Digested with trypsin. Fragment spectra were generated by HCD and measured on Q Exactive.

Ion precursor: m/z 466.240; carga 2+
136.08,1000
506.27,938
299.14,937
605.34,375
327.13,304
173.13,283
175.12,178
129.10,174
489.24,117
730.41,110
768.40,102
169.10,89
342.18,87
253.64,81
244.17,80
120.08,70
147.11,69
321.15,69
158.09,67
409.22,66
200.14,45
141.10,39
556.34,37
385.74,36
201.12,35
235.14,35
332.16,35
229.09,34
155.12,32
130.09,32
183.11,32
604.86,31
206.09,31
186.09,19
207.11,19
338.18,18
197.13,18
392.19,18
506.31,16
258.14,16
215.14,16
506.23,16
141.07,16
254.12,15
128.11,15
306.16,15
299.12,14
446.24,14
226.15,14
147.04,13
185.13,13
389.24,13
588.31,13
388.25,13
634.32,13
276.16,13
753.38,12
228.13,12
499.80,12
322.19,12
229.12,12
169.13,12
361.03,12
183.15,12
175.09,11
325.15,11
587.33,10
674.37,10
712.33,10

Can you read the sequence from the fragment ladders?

Since the precursor at m/z 466.240 has charge 2+, its neutral mass is 930.465 Da.

Starting from water plus a proton (19.018), the y series reads from the C-terminus:
y1 175.12: +156.10 = R
y2 338.18: +163.06 = Y
y3 409.22: +71.04 = A
y4 506.27: +97.05 = P
y5 605.34: +99.07 = V
y6 768.40: +163.06 = Y
MH+ minus the last y ion: 163.07 = Y

The assignment is YYVPAYR, and calculation gives its mass as 930.460 Da.

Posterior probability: 99%
Peaks accounted for: 136.08 imm. Y; 141.10 int. PA-CO; 158.09 y1-NH3+; 169.10 int. PA; 169.13 int. VP-CO; 175.12 y1+; 197.13 int. VP; 253.64 y4++; 299.14 a2+; 321.15 y2-NH3+; 327.13 b2+; 332.16 int. PAY; 338.18 y2+; 392.19 y3-NH3+; 409.22 y3+; 489.24 y4-NH3+; 506.27 y4+; 588.31 y5-NH3+; 605.34 y5+; 768.40 y6+